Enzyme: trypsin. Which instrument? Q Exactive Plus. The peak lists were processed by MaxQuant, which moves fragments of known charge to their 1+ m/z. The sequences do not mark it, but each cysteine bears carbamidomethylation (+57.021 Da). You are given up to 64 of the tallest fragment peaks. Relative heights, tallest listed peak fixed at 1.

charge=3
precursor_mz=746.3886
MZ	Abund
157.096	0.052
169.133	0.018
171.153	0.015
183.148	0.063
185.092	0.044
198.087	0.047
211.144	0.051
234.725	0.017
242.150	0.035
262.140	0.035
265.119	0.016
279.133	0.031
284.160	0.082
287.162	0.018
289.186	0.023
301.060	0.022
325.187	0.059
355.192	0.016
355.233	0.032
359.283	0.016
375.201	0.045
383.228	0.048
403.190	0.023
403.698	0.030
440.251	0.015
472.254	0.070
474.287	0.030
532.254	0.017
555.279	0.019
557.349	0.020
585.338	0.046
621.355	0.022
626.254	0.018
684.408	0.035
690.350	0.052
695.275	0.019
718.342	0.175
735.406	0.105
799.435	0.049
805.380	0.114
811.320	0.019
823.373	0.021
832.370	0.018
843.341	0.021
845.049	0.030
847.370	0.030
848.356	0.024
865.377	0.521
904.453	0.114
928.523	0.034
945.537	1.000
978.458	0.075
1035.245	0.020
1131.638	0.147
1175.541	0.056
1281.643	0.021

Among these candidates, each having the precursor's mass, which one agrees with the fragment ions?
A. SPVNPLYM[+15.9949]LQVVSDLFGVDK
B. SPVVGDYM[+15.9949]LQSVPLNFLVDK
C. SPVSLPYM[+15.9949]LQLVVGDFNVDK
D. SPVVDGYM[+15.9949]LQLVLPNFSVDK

B, namely SPVVGDYM[+15.9949]LQSVPLNFLVDK. Matched fragment ions of the b and y series: 3 for A, 14 for B, 3 for C and 10 for D.

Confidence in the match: 99%
Marked peaks:
157.10 a2
183.15 PL-CO internal
185.09 b2
211.14 PL internal
242.15 LQ internal
262.14 y2
284.16 b3
325.19 PLN internal
355.23 a4
375.20 LNF internal
383.23 b4
440.25 b5
472.25 PLNF internal
474.29 y4
555.28 b6
585.34 PLNFL internal
621.36 y5
684.41 PLNFLV internal
718.34 b7
735.41 y6
847.37 b8-H2O
865.38 b8
928.52 y8-NH3
945.54 y8
978.46 b9
1131.64 y10
1175.54 b11-H2O